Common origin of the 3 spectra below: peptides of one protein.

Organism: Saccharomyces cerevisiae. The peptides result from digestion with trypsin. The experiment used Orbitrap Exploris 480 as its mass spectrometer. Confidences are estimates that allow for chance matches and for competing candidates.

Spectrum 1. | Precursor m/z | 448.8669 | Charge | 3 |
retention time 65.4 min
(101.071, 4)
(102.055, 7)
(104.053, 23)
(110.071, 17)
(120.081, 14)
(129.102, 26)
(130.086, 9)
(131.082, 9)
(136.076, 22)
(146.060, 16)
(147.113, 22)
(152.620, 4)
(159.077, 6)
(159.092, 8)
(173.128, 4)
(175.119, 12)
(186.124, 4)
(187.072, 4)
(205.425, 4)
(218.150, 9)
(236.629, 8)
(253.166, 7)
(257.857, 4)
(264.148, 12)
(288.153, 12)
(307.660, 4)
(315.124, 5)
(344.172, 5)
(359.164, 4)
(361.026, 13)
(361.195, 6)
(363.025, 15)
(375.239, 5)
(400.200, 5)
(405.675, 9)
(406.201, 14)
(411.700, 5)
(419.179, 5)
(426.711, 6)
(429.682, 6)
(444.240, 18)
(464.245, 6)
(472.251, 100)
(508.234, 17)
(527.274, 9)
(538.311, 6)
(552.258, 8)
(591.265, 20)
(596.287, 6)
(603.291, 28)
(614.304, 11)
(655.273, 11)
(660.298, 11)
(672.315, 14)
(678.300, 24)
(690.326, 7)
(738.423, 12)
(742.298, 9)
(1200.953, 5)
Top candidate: IRSDMSM[Oxidation]M[Oxidation]RW 0.99
Marked peaks:
(101.071, 4) n/a
(102.055, 7) n/a
(104.053, 23) M immonium
(110.071, 17) n/a
(120.081, 14) n/a
(129.102, 26) n/a
(130.086, 9) n/a
(131.082, 9) n/a
(136.076, 22) n/a
(146.060, 16) n/a
(147.113, 22) n/a
(152.620, 4) n/a
(159.077, 6) n/a
(159.092, 8) W immonium
(173.128, 4) n/a
(175.119, 12) n/a
(186.124, 4) n/a
(187.072, 4) n/a
(205.425, 4) n/a
(218.150, 9) n/a
(236.629, 8) b4++
(253.166, 7) b2-NH3+
(257.857, 4) n/a
(264.148, 12) n/a
(288.153, 12) n/a
(307.660, 4) n/a
(315.124, 5) n/a
(344.172, 5) y2-NH3+
(359.164, 4) int(RSD)
(361.026, 13) n/a
(361.195, 6) y2+
(363.025, 15) n/a
(375.239, 5) n/a
(400.200, 5) n/a
(405.675, 9) n/a
(406.201, 14) n/a
(411.700, 5) n/a
(419.179, 5) b7++
(426.711, 6) n/a
(429.682, 6) n/a
(444.240, 18) n/a
(464.245, 6) n/a
(472.251, 100) b4+
(508.234, 17) y3+
(527.274, 9) n/a
(538.311, 6) n/a
(552.258, 8) n/a
(591.265, 20) n/a
(596.287, 6) n/a
(603.291, 28) b5+
(614.304, 11) n/a
(655.273, 11) y4+
(660.298, 11) n/a
(672.315, 14) b6-H2O+
(678.300, 24) y5-CH4SO+
(690.326, 7) b6+
(738.423, 12) n/a
(742.298, 9) y5+
(1200.953, 5) n/a

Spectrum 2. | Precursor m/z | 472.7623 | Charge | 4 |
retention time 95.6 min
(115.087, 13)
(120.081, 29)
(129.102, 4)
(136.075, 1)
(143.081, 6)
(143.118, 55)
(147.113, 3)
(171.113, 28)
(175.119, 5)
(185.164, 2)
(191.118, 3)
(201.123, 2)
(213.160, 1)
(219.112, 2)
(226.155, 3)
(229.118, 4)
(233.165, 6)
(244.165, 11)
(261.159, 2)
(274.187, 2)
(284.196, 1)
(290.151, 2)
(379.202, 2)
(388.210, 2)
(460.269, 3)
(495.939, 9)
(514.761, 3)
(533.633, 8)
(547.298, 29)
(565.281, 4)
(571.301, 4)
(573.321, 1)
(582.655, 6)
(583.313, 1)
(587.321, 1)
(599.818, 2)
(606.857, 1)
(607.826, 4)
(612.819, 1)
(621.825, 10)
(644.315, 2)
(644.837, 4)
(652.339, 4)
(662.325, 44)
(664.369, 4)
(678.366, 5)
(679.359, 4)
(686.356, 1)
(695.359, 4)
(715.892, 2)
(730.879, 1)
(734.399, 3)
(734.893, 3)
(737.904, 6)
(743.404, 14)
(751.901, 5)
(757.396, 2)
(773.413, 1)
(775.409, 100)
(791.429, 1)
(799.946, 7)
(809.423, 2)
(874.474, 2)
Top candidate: AAFLGSEVRLRDDTLPK 0.99
Marked peaks:
(115.087, 13) a2+
(120.081, 29) F immonium
(129.102, 4) y1-H2O+
(136.075, 1) n/a
(143.081, 6) b2+
(143.118, 55) int(LG-CO)
(147.113, 3) y1+
(171.113, 28) int(LG)
(175.119, 5) n/a
(185.164, 2) n/a
(191.118, 3) int(AF-CO)
(201.123, 2) int(EV-CO)
(213.160, 1) n/a
(219.112, 2) int(AF)
(226.155, 3) y2-H2O+
(229.118, 4) int(EV)
(233.165, 6) int(FL-CO)
(244.165, 11) y2+
(261.159, 2) int(FL)
(274.187, 2) n/a
(284.196, 1) n/a
(290.151, 2) b3+
(379.202, 2) n/a
(388.210, 2) n/a
(460.269, 3) n/a
(495.939, 9) y13+++
(514.761, 3) n/a
(533.633, 8) y14+++
(547.298, 29) n/a
(565.281, 4) n/a
(571.301, 4) n/a
(573.321, 1) y5+
(582.655, 6) y15+++
(583.313, 1) n/a
(587.321, 1) n/a
(599.818, 2) n/a
(606.857, 1) y10++
(607.826, 4) n/a
(612.819, 1) n/a
(621.825, 10) n/a
(644.315, 2) n/a
(644.837, 4) n/a
(652.339, 4) n/a
(662.325, 44) n/a
(664.369, 4) n/a
(678.366, 5) n/a
(679.359, 4) n/a
(686.356, 1) n/a
(695.359, 4) n/a
(715.892, 2) n/a
(730.879, 1) n/a
(734.399, 3) y13-H2O++
(734.893, 3) y13-NH3++
(737.904, 6) n/a
(743.404, 14) y13++
(751.901, 5) n/a
(757.396, 2) n/a
(773.413, 1) n/a
(775.409, 100) n/a
(791.429, 1) y14-NH3++
(799.946, 7) y14++
(809.423, 2) n/a
(874.474, 2) n/a

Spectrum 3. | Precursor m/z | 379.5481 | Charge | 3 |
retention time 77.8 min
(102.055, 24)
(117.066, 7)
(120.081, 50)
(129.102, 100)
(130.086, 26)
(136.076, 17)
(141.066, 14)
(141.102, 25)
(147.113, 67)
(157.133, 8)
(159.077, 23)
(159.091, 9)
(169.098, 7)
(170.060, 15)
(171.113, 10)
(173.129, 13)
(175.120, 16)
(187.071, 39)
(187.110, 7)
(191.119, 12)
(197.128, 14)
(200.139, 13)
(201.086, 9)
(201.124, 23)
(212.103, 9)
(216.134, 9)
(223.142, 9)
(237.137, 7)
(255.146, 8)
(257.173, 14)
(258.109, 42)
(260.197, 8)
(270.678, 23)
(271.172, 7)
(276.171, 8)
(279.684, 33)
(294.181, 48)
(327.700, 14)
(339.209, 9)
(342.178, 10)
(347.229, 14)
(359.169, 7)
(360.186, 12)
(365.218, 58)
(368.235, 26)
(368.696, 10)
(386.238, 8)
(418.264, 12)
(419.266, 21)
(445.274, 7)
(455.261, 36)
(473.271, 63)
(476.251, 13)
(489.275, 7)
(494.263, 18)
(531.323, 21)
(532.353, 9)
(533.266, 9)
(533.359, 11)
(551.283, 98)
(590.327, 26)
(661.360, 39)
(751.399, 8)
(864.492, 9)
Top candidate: GSKLSLGEAFK 0.99
Marked peaks:
(102.055, 24) E immonium
(117.066, 7) a2+
(120.081, 50) F immonium
(129.102, 100) y1-H2O+
(130.086, 26) y1-NH3+
(136.076, 17) n/a
(141.066, 14) n/a
(141.102, 25) n/a
(147.113, 67) y1+
(157.133, 8) n/a
(159.077, 23) int(GE-CO)
(159.091, 9) n/a
(169.098, 7) n/a
(170.060, 15) n/a
(171.113, 10) int(LG)
(173.129, 13) int(LS-CO)
(175.120, 16) n/a
(187.071, 39) int(GE)
(187.110, 7) n/a
(191.119, 12) n/a
(197.128, 14) n/a
(200.139, 13) n/a
(201.086, 9) int(EA)
(201.124, 23) int(LS)
(212.103, 9) n/a
(216.134, 9) int(SK)
(223.142, 9) n/a
(237.137, 7) b5++
(255.146, 8) b3-H2O+
(257.173, 14) n/a
(258.109, 42) int(GEA)
(260.197, 8) n/a
(270.678, 23) n/a
(271.172, 7) n/a
(276.171, 8) y2-H2O+
(279.684, 33) n/a
(294.181, 48) y2+
(327.700, 14) n/a
(339.209, 9) n/a
(342.178, 10) n/a
(347.229, 14) n/a
(359.169, 7) n/a
(360.186, 12) n/a
(365.218, 58) y3+
(368.235, 26) n/a
(368.696, 10) n/a
(386.238, 8) b4+
(418.264, 12) n/a
(419.266, 21) n/a
(445.274, 7) a5+
(455.261, 36) b5-H2O+
(473.271, 63) b5+
(476.251, 13) y4-H2O+
(489.275, 7) n/a
(494.263, 18) y4+
(531.323, 21) n/a
(532.353, 9) n/a
(533.266, 9) y5-H2O+
(533.359, 11) n/a
(551.283, 98) y5+
(590.327, 26) n/a
(661.360, 39) n/a
(751.399, 8) y7+
(864.492, 9) y8+

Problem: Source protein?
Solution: Cytochrome b-c1 complex subunit 1, mitochondrial (COR1, P07256).

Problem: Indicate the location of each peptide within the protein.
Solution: AAFLGSEVRLRDDTLPK (242-258), GSKLSLGEAFK (398-408), IRSDMSMMRW (448-457).

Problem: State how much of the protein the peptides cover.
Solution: 38 of 457 residues (8%).